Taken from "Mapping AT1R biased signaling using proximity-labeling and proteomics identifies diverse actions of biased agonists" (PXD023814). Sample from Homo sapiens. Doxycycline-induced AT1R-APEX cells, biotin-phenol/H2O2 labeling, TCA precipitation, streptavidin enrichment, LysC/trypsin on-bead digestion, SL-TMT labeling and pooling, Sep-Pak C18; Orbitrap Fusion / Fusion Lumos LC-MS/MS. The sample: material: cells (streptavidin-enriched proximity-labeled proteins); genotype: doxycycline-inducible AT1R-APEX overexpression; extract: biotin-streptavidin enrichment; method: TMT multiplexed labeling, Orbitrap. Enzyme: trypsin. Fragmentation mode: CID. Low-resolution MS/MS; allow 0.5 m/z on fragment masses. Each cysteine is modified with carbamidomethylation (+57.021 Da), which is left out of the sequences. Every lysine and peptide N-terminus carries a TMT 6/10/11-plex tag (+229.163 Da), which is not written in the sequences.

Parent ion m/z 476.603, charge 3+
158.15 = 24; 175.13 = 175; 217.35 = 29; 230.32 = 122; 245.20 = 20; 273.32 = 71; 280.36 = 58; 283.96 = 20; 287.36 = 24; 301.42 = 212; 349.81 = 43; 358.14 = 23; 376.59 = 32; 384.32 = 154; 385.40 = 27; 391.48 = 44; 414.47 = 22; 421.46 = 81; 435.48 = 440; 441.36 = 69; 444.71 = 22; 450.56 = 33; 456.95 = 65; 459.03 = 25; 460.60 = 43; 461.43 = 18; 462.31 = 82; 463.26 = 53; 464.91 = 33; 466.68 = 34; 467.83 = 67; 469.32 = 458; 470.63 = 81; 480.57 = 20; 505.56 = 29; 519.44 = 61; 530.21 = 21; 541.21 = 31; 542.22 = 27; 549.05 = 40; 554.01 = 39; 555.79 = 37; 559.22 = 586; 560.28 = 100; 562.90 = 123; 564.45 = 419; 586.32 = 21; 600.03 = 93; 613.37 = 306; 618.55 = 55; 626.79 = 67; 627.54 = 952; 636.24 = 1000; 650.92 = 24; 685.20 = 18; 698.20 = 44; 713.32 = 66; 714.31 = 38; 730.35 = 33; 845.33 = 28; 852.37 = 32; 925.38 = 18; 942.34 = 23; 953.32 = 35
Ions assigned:
158.15,y1-NH3
175.13,y1
273.32,a1
280.36,y5^2
301.42,b1
435.48,b6^2
441.36,a3
462.31,y4
469.32,b3
470.63,parent-H2O^3
519.44,b8^2
559.22,y5
560.28,y5 iso1
562.90,b9^2
564.45,y10^2
627.54,b10^2
713.32,b5
714.31,b5 iso1
Candidate: APAPFRPASER
Estimated confidence: very strong, 99%
PTMs: only the fixed ones | Formula: C61[13C]4H103N18[15N]O17 | Theoretical neutral mass: 1426.7884 Da | Cleavages seen: 8 of 10 | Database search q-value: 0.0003 | Measured neutral mass: 1426.787 Da | Stretches of unproven order: P2-A3, P4-F5